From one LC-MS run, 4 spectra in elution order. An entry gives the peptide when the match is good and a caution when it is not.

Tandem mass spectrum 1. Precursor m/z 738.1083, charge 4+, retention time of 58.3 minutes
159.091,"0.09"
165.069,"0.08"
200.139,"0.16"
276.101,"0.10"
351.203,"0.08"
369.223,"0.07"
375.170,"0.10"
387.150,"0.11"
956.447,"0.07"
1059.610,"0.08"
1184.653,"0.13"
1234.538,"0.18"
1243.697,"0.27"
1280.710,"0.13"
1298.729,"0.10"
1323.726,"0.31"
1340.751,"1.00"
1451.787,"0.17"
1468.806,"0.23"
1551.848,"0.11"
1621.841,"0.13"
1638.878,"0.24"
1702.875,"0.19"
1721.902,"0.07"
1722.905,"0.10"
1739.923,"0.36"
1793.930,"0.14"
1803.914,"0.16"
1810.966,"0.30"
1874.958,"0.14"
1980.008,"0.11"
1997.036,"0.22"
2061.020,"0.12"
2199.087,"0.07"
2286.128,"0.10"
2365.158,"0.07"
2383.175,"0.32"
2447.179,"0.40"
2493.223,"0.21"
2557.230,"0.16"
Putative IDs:
1. NLM[+15.9949]QPSSDWATSM[+15.9949]QPPSPPRPSRPPR: 0.90
Chemical formula: C125H197N39O40S2
Theoretical neutral mass: 2948.4021 Da
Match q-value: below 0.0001
Peaks accounted for: 369.223 -> y3 +PPR, 1059.610 -> y9, 1243.697 -> y11 +PS, 1340.751 -> y12 +P, 1468.806 -> y13 +Q, 1702.875 -> y15 +SM[+15.9949], 1803.914 -> y16 +T, 1874.958 -> y17 +A, 2061.020 -> y18 +W, 2447.179 -> y22, 375.170 -> b3 +NLM[+15.9949], 1323.726 -> y12-NH3, 1451.787 -> y13-NH3, 1551.848 -> y14-CH4SO, 1638.878 -> y15-CH4SO, 1739.923 -> y16-CH4SO, 1810.966 -> y17-CH4SO, 1997.036 -> y18-CH4SO, 2199.087 -> y20-CH4SO, 2286.128 -> y21-CH4SO, 2383.175 -> y22-CH4SO, 2557.230 -> y23-H2O, 200.139 -> a2, 276.101 -> internal M[+15.9949]Q, 387.150 -> internal PSSD, 159.091 -> imm(W)

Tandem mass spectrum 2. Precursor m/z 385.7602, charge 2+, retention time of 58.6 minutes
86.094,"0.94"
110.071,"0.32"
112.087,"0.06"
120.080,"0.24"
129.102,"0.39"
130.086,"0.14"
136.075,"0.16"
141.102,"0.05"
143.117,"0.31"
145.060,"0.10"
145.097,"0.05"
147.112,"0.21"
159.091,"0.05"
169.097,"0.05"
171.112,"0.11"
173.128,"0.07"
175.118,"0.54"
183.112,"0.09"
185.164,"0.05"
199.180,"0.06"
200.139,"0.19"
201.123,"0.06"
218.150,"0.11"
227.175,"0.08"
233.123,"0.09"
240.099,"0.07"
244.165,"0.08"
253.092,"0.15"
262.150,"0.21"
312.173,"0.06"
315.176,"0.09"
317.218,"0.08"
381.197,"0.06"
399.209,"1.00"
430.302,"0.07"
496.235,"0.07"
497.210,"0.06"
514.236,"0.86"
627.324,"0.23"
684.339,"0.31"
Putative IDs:
1. NLILVAK: 0.80
Peaks accounted for: 147.112 -> y1 +K, 218.150 -> y2 +A, 317.218 -> y3 +V, 430.302 -> y4 +L, 129.102 -> y1-H2O, 130.086 -> y1-NH3, 201.123 -> y2-NH3, 200.139 -> a2, 86.094 -> imm(L/I)

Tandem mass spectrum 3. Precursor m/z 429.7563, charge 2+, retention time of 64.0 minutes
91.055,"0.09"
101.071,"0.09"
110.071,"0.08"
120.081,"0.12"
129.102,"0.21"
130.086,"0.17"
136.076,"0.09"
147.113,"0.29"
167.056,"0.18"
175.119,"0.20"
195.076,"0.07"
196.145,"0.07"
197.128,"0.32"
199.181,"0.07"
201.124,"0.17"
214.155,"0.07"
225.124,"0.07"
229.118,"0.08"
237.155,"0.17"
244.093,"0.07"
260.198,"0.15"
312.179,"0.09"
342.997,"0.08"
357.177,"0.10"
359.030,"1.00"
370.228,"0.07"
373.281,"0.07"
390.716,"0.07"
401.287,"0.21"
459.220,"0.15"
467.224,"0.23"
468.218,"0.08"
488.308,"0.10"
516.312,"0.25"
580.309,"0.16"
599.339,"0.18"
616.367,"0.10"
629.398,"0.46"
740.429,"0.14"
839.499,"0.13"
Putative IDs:
1. QLQDLLK selected as M+1: 0.90
Chemical formula: C38H68N10O12
Theoretical neutral mass: 856.5018 Da
Peaks accounted for: 147.113 -> y1 +K, 260.198 -> y2 +L, 373.281 -> y3 +L, 488.308 -> y4 +D, 616.367 -> y5 +Q, 129.102 -> y1-H2O, 130.086 -> y1-NH3, 599.339 -> y5-NH3, 225.124 -> b2-NH3, 467.224 -> b4-H2O, 580.309 -> b5-H2O, 101.071 -> a1, 214.155 -> a2, 357.177 -> internal LQD

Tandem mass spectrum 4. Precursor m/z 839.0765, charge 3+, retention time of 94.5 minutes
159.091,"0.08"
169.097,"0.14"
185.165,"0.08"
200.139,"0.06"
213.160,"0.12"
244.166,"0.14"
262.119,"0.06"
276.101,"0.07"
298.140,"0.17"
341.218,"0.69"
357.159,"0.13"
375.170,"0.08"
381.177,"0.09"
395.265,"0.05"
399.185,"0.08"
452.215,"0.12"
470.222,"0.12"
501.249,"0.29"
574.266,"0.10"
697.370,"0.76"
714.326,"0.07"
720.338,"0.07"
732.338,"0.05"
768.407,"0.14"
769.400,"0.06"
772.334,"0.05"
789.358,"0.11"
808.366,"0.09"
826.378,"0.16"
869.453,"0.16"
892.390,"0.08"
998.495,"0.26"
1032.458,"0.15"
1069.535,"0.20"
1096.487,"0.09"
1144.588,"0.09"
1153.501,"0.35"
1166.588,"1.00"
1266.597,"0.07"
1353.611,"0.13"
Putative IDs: none found

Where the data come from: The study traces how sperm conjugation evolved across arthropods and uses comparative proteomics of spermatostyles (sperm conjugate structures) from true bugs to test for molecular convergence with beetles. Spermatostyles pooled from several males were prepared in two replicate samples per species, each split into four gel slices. Conditions of this sample: organism: Cuerna striata; material: spermatostyles (pooled from several males); extract: SDS-PAGE gel slice, in-gel tryptic digest; fraction: gel slice 2. Proteins were proteolysed with trypsin. The mass spectrometer was Orbitrap Fusion Lumos.